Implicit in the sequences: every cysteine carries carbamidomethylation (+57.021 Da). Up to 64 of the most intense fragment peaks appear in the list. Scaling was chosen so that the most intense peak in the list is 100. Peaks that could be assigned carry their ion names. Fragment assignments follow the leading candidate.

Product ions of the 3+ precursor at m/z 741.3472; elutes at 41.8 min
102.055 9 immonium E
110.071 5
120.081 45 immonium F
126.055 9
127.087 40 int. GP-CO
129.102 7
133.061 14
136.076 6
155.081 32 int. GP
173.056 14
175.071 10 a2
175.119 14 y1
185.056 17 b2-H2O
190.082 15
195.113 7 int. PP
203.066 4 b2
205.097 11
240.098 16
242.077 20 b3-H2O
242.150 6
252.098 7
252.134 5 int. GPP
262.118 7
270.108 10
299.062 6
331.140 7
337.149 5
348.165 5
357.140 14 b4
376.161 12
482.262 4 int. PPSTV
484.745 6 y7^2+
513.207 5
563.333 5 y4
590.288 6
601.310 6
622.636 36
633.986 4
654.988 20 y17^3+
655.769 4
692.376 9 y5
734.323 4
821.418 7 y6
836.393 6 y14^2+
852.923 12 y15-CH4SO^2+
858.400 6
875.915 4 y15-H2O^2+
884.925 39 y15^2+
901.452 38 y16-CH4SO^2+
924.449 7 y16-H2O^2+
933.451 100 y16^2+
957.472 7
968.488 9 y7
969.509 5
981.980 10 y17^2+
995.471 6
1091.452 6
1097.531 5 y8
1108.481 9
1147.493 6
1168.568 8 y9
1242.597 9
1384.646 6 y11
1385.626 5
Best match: DSGPPPSTVSEAEFEEIM[Oxidation]KR (prob. 99%)
PTMs: oxidation on M18; Monoisotopic mass: 2221.0209 Da; Explained intensity: 64%; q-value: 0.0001; From protein: Cleavage and polyadenylation specificity factor subunit 7 (Cpsf7, Q8BTV2); Organism: Mus musculus; Order not shown by the fragments: D1-S2, S7-V9, S10-E11, I17-K19

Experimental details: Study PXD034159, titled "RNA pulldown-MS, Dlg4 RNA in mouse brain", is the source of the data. Material from Mus musculus was analysed. The sample: material: brain lysate; extract: RNA pulldown eluate (biotin elution). The peptides come from proteins digested with trypsin. Recorded on Q Exactive HF.